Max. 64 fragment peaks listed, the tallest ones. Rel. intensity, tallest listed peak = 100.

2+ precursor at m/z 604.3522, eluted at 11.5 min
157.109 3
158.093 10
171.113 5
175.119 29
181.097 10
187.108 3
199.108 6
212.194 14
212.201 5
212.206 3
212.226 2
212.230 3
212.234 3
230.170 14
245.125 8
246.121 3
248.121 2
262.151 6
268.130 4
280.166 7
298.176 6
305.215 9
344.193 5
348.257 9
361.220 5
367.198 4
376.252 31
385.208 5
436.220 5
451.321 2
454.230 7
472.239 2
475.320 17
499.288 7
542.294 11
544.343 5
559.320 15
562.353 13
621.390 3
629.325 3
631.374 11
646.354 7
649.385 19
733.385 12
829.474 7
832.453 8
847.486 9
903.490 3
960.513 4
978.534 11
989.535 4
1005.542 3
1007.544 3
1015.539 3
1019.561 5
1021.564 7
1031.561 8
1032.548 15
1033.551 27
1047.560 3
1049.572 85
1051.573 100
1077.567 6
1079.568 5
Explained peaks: 175.119 is y1+ | 262.151 is y2+ | 361.220 is y3+ | 559.320 is y5+ | 280.166 is y5++ | 646.354 is y6+ | 733.385 is y7+ | 367.198 is y7++ | 832.453 is y8+ | 376.252 is b1+ | 475.320 is b2+ | 562.353 is b3+ | 649.385 is b4+ | 847.486 is b6+ | 157.109 is y1-H2O+ | 158.093 is y1-NH3+ | 245.125 is y2-NH3+ | 344.193 is y3-NH3+ | 542.294 is y5-NH3+ | 629.325 is y6-NH3+ | 544.343 is b3-H2O+ | 631.374 is b4-H2O+ | 829.474 is b6-H2O+ | 348.257 is a1+ | 621.390 is a4+ | 298.176 is PTV internal | 385.208 is SPTV internal | 305.215 is cleaved tag
Hits:
* (+304.21)-AVSSPTVSR	0.99
Theoretical neutral mass: 1206.6893 Da | Explained intensity: 41% | Cleavages seen: 7 of 8 | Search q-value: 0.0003 | Source protein: Tubulin polymerization-promoting protein (Tppp, D3ZQL7) | Measured neutral mass: 1206.690 Da

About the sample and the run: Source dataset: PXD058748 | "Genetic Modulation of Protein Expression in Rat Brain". Material from Rattus norvegicus was analysed. Experimental condition: material: whole brain. Protease used: trypsin. Spectra were acquired by HCD fragmentation; the instrument was Orbitrap Fusion.